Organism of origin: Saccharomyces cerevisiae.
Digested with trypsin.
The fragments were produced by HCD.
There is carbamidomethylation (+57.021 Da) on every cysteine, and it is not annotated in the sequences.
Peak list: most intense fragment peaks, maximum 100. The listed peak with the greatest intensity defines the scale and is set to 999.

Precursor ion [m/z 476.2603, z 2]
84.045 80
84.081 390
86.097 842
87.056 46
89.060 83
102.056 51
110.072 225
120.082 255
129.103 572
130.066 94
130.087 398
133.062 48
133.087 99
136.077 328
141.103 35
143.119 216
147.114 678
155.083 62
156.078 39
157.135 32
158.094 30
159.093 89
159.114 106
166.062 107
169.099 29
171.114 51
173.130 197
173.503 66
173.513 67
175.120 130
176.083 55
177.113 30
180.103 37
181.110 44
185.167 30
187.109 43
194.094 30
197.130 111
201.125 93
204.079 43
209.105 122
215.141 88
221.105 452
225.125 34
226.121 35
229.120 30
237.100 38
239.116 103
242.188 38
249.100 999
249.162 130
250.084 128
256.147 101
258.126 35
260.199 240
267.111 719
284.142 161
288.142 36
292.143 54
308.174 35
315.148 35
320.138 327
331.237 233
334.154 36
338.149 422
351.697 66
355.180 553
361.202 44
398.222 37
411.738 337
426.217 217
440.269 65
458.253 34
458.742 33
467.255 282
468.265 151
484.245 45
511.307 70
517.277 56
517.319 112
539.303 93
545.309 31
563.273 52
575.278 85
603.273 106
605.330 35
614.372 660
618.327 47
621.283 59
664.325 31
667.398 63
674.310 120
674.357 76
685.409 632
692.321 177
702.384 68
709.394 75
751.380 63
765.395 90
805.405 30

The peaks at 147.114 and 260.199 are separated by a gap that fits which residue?
Gap 113.085: leucine or isoleucine (L/I), residue mass 113.084.

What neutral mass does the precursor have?
It is 950.506 Da, since (m/z − 1.00728) × 2 gives that value.

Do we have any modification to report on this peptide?
No, there is none to report.

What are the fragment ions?
147.114 = y1, 260.199 = y2, 331.237 = y3, 517.319 = y4, 614.372 = y5, 685.409 = y6, 411.738 = y7^2, 267.111 = b2, 338.149 = b3, 621.283 = b5, 692.321 = b6, 805.405 = b7, 129.103 = y1-H2O, 130.087 = y1-NH3, 242.188 = y2-H2O, 249.100 = b2-H2O, 320.138 = b3-H2O, 603.273 = b5-H2O, 674.310 = b6-H2O, 102.056 = a1, 239.116 = a2, 664.325 = a6, 467.255 = prec-H2O^2, 141.103 = int. AP-CO, 169.099 = int. AP, 181.110 = int. HA-CO, 209.105 = int. HA, 256.147 = int. PW-CO, 258.126 = int. WA, 284.142 = int. PW, 355.180 = int. APW, 426.217 = int. APWA, 468.265 = int. PWAL, 84.045 = imm(E-H2O), 84.081 = imm(K-NH3), 86.097 = imm(L/I), 110.072 = imm(H), 159.093 = imm(W)

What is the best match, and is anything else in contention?
EHAPWALK (0.99)

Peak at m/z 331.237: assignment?
What appears at m/z 331.237 is y3, namely the last 3 residues (ALK), charge 1+.